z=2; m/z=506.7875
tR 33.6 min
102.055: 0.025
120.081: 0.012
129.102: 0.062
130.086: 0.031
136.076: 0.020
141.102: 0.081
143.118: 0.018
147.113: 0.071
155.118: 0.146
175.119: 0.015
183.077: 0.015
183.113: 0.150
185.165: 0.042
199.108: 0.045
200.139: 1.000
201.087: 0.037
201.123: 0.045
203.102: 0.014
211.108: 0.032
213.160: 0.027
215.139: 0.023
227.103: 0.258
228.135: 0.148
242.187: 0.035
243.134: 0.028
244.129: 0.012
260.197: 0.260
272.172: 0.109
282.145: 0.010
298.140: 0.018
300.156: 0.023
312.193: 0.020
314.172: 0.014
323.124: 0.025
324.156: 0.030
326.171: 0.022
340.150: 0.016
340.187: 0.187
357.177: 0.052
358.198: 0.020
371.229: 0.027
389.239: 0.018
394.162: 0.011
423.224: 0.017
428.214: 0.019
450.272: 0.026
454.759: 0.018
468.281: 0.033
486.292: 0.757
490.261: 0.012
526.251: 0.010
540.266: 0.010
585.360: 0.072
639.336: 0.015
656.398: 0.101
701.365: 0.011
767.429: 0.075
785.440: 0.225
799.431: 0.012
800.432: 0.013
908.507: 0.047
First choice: NIEAVPELK 99%
Calculated monoisotopic mass: 1011.5601 Da
Explained intensity: 79%
Stretches of unproven order: N1-I2
Matched peaks:
147.113 y1
260.197 y2
389.239 y3
486.292 y4
585.360 y5
656.398 y6
785.440 y7
228.135 b2
357.177 b3
428.214 b4
129.102 y1-H2O
130.086 y1-NH3
242.187 y2-H2O
371.229 y3-H2O
468.281 y4-H2O
767.429 y7-H2O
211.108 b2-NH3
340.150 b3-NH3
200.139 a2
183.077 internal EA-H2O
199.108 internal PE-CO
201.087 internal EA
215.139 internal IE-CO
227.103 internal PE
243.134 internal IE
282.145 internal EAV-H2O
300.156 internal EAV
314.172 internal IEA
326.171 internal VPE
340.187 internal PEL
102.055 imm E

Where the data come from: Digest: trypsin. The mass spectrometer used was Orbitrap Fusion, with HCD as the fragmentation method.